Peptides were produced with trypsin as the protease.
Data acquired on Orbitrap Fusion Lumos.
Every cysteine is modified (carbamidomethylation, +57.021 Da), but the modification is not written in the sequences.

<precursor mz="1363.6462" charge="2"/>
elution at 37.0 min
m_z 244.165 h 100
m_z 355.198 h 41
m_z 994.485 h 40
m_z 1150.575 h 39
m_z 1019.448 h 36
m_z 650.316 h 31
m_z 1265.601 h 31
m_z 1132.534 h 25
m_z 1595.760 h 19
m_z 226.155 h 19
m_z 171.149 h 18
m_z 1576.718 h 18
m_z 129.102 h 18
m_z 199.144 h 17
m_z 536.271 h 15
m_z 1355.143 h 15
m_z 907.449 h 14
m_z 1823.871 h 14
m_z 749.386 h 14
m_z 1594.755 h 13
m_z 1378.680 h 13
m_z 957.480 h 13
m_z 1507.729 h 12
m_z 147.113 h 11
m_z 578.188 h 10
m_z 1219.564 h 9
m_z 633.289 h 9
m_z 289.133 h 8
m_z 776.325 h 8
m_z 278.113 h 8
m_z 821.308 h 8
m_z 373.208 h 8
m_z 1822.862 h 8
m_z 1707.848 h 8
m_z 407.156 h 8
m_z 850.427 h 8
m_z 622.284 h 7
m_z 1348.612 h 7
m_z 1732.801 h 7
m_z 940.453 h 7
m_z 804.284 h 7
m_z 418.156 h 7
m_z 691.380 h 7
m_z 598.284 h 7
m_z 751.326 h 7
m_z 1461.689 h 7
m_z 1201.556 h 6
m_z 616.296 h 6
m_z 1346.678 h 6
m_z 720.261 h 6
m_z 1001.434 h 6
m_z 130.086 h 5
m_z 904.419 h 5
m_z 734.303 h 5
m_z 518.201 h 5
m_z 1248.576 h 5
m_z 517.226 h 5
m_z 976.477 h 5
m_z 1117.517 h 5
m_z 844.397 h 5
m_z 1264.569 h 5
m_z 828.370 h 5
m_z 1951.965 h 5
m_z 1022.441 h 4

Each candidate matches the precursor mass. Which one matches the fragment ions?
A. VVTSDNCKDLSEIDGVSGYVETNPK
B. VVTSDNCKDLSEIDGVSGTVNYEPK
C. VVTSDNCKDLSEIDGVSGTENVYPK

VVTSDNCKDLSEIDGVSGTVNYEPK, labeled B.

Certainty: 0.99
Peak labels: 129.10 = y1-H2O, 130.09 = y1-NH3, 147.11 = y1, 171.15 = a2, 199.14 = b2, 226.16 = y2-H2O, 244.17 = y2, 278.11 = internal-NY, 289.13 = internal-CK, 355.20 = y3-H2O, 373.21 = y3, 407.16 = internal-NYE, 418.16 = internal-TSDN, 518.20 = internal-DNCK, 536.27 = y4, 598.28 = b6-H2O, 616.30 = b6, 633.29 = y5-NH3, 650.32 = y5, 749.39 = y6, 776.33 = b7, 850.43 = y7, 904.42 = b8, 907.45 = y8, 976.48 = y9-H2O, 994.49 = y9, 1001.43 = b9-H2O, 1019.45 = b9, 1132.53 = b10, 1150.58 = y11, 1201.56 = b11-H2O, 1219.56 = b11, 1248.58 = y12-NH3, 1264.57 = y23²⁺, 1265.60 = y12, 1348.61 = b12, 1355.14 = parent-NH3²⁺, 1378.68 = y13, 1461.69 = b13, 1507.73 = y14, 1576.72 = b14, 1594.76 = y15, 1595.76 = y15 iso1, 1707.85 = y16, 1732.80 = b16, 1822.86 = y17, 1823.87 = y17 iso1